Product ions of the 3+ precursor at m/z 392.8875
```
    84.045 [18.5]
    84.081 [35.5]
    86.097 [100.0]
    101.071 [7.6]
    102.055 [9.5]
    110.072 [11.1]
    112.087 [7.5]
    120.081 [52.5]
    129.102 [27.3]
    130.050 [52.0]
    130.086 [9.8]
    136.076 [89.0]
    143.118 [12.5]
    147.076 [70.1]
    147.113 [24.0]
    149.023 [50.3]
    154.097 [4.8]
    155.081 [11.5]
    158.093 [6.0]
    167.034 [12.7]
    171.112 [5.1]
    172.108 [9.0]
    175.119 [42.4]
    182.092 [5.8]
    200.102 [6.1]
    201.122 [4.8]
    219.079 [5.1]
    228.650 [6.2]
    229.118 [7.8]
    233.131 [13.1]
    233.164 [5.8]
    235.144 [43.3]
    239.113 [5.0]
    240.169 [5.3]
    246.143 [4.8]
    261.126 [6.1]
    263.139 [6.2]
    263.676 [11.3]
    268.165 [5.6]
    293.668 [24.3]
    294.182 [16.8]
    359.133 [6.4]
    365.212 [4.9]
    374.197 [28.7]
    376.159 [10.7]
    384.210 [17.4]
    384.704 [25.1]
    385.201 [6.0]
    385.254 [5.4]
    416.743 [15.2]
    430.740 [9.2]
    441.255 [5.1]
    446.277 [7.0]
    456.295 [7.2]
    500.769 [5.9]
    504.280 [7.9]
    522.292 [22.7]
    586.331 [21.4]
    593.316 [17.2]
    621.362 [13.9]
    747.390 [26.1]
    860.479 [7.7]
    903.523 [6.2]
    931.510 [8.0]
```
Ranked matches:
#1 RHEGLPGLAVQ | 99%
Modifications: none; Molecular formula: C51H85N17O15; Calculated monoisotopic mass: 1175.6411 Da; Mass error: -0.4 ppm; Explained intensity: 34%; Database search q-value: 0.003; Protein: Fatty acid synthase (FASN, P49327); Order not fixed by the main ion series: R1-L5, P6-G7
Matched peaks: Imm-E-H2O 84.05 | Imm-L/I 86.10 | Imm-Q 101.07 | Imm-E 102.06 | Imm-H 110.07 | Imm-R-NH3 112.09 | y1-NH3 130.05 | y1 147.08 | y2-NH3 229.12 | y2 246.14 | internal GLP 268.17 | b7 2+ 374.20 | b8 2+ 430.74 | b5 593.32 | b7 747.39 | b8 860.48 | b9 931.51

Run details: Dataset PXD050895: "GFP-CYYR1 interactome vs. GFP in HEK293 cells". Sampled organism(s): Homo sapiens. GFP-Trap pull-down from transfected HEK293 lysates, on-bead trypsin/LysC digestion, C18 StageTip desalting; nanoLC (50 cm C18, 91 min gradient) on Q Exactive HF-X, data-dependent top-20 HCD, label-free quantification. Recorded for this sample: strain: HEK293; material: cell lysate; extract: GFP-Trap affinity pull-down. Digestion protease: trypsin. Instrument used: Q Exactive HF-X. Fragmentation used: HCD.